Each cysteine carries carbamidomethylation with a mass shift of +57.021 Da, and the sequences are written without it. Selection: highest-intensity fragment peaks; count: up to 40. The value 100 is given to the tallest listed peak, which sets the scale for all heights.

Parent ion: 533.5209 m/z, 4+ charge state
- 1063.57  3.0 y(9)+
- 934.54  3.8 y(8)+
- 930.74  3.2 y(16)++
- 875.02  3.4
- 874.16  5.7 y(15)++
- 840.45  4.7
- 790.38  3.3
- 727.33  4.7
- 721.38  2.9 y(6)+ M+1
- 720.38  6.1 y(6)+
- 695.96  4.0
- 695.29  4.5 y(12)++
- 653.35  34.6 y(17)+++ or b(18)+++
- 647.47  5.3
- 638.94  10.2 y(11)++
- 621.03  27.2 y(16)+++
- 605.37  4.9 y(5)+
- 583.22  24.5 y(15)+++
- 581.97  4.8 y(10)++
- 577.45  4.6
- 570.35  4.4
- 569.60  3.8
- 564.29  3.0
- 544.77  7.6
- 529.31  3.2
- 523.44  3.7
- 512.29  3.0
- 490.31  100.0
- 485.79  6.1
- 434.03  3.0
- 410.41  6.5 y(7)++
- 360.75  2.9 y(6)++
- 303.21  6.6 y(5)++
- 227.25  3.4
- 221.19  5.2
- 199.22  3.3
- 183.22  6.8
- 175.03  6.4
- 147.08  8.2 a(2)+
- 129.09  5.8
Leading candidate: SSPLDNKLNVEDVDSTKNR
P(correct): 0.99
Modified residues: none
Chemical formula: C87H147N27O35
Calculated mass: 2130.0553 Da
Precursor mass error: -0.4 ppm
Intensity explained: 45%
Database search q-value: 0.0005
Organism: Homo sapiens
Order not shown by the fragments: S1-P3, D5-K7, S15-R19

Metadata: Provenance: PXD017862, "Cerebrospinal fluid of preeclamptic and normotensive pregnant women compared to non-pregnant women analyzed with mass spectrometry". Taxon: Homo sapiens. The sample: material: cerebrospinal fluid. The digesting enzyme was trypsin. How were the spectra acquired? On Orbitrap Fusion Lumos, using HCD. Fragment masses are of low resolution, good to about 0.5 m/z.